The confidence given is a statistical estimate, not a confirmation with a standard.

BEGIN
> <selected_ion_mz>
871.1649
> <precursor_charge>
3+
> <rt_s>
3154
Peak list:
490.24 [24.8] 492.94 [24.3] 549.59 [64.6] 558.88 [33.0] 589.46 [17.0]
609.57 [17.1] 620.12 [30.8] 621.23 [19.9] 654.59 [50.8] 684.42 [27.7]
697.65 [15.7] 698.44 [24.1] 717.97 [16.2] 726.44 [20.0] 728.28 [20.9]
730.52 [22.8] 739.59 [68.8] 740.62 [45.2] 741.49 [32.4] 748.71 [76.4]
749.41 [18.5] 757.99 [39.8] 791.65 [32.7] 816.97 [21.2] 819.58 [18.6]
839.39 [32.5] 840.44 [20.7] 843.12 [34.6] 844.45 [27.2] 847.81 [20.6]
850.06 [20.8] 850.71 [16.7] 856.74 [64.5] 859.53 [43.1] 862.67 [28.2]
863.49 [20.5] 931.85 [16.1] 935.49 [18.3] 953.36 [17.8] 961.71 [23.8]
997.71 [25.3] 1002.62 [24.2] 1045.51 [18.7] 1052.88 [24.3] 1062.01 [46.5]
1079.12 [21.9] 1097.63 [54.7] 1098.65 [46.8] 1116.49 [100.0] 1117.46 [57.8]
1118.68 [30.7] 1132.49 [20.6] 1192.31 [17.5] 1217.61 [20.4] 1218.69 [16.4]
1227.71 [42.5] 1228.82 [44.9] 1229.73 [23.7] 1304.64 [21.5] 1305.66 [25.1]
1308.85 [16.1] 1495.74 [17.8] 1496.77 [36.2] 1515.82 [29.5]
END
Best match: [+229.1629]-RQATLGAGLPISTPC[+125.0477]TTVNK[+229.1629] (99%)
Elemental formula: C108[13C]8H197N29[15N]2O34S | Calculated monoisotopic mass: 2610.4569 Da | Share of listed intensity explained: 47% | Backbone bonds with an ion: 11 of 19 | From protein: Acetyl-CoA acetyltransferase, mitochondrial (Acat1, Q8QZT1) | Specificity: one end was not made by the enzyme | Residues whose order the peaks leave open: R1-G6, P10-I11, P14-C15, N19-K20
What each peak is:
y2 490.24
b8²⁺ 492.94
b9²⁺ 549.59
y7²⁺ 558.88
y3 589.46
y8²⁺ 609.57
b11²⁺ 654.59
b13²⁺ 748.71
y11²⁺ 757.99
y5 791.65
y13²⁺ 843.12
b6 856.74
b16²⁺ 961.71
y6-NH3 1002.62
b18-H2O²⁺ 1052.88
b18²⁺ 1062.01
b9 1097.63
b9+i 1098.65
y7 1116.49
y7+i 1117.46
y8 1217.61
y8+i 1218.69
y9 1304.64
b13 1495.74

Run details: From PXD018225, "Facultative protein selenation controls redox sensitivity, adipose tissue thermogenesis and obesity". Biological source: Mus musculus. The digestion used trypsin. Fragmentation by CID; spectra measured on LTQ Orbitrap Velos. Fragments were measured at unit resolution, so match them within 0.5 m/z.